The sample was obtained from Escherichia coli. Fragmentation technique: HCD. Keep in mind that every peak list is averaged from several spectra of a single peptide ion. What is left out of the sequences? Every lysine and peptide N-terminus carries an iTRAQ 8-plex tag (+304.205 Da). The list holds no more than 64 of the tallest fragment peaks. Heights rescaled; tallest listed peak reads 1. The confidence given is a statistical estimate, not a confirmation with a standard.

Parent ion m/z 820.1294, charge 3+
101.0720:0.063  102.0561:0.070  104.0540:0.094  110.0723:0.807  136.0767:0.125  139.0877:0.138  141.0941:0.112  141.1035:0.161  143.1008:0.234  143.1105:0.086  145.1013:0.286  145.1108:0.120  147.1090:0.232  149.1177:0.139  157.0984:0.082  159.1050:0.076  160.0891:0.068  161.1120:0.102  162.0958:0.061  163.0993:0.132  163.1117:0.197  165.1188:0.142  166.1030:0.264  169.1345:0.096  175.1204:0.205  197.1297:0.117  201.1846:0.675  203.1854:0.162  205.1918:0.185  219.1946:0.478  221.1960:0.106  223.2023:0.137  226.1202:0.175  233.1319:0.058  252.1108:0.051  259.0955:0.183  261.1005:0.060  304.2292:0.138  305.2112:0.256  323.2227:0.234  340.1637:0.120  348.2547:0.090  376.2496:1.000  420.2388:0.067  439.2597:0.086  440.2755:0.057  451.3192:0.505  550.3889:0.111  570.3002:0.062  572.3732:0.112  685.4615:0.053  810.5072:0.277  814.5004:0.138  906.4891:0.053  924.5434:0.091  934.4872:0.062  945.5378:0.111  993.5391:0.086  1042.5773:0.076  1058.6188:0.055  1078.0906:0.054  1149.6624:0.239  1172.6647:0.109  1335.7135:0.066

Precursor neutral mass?
Computed: 2457.366 Da. Method: (m/z − 1.00728) × 3.

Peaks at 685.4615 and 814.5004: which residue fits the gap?
Delta = 129.0389; match: glutamate (E) (residue mass 129.0426).

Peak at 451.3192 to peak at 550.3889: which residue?
The separation is 99.0697, consistent with valine (V) at residue mass 99.0684.

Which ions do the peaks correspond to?
451.3192 (y1+), 550.3889 (y2+), 810.5072 (y4+), 924.5434 (y5+), 1149.6624 (y7+), 993.5391 (y14++), 376.2496 (b1+), 572.3732 (b3+), 685.4615 (b4+), 814.5004 (b5+), 945.5378 (b6+), 1058.6188 (b7+), 1172.6647 (b8+), 348.2547 (a1+), 340.1637 (int. PQN), 439.2597 (int. PVIE), 570.3002 (int. PVIEM), 101.0720 (immonium Q), 102.0561 (immonium E), 104.0540 (immonium M), 110.0723 (immonium H), 136.0767 (immonium Y), 305.2112 (tag ion)

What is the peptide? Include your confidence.
APVIEMINHPQNPYVK - high, 99%

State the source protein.
Cyclic di-GMP-binding protein (bcsB, P37652), residues 298 to 313.

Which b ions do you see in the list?
b1, b3, b4, b5, b6, b7 and b8.

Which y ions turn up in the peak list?
y1, y2, y4, y5, y7 and y14.

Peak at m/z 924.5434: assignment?
The ion y5+ gives the peak at m/z 924.5434; it corresponds to the last 5 residues (NPYVK), charge 1+.